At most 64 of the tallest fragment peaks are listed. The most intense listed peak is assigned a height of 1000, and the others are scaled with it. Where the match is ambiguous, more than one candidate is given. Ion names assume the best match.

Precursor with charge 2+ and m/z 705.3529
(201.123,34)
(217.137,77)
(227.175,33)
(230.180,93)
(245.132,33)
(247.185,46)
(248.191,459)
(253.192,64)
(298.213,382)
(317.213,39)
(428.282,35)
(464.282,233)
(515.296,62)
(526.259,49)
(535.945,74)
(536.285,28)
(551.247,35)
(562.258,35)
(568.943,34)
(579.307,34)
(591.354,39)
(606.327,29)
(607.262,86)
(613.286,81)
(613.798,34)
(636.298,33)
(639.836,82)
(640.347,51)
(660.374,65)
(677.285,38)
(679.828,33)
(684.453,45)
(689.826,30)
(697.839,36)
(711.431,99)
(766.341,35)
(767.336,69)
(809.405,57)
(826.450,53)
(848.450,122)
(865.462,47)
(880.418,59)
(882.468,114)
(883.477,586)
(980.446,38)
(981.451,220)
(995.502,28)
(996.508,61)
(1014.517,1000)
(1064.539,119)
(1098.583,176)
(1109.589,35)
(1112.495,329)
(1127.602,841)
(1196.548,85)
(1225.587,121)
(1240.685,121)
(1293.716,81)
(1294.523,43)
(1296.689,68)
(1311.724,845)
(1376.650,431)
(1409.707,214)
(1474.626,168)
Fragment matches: 248.191 y2, 562.258 y4, 677.285 y5, 809.405 y6, 981.451 y8, 1112.495 y9, 1225.587 y10, 298.213 b3, 848.450 b8, 230.180 y2-18, 317.213 y3-98, 464.282 y4-98, 579.307 y5-98, 711.431 y6-98, 826.450 y7-98, 883.477 y8-98, 1014.517 y9-98, 1127.602 y10-98, 1240.685 y11-98, 1064.539 b10-98, 1409.707 prec, 217.137 int. LM-28, 227.175 int. LL, 245.132 int. LM
Assignment: ALLMGDK[+4.0251]DFS[+79.9663]PK[+4.0251] 0.99
Modifications: a SILAC label on K7, phosphorylation on S10 and a SILAC label on K12 | Chemical formula: C59H89[2H]8N14O21PS | Calculated mass: 1408.6913 Da | Precursor mass error: -0.1 ppm | Explained intensity: 60% | Backbone bonds with an ion: 7 of 11 | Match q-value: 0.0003 | Measured neutral mass: 1408.691 Da | Residues whose order the peaks leave open: A1-L2, G5-D6, F9-S10, P11-K12

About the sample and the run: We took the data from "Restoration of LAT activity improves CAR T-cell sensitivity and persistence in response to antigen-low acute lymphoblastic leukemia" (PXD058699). Sample from Homo sapiens. Proteolysis: trypsin. The instrument in this experiment was Q Exactive HF-X. The peak lists were processed by MaxQuant, which moves fragments of known charge to their 1+ m/z.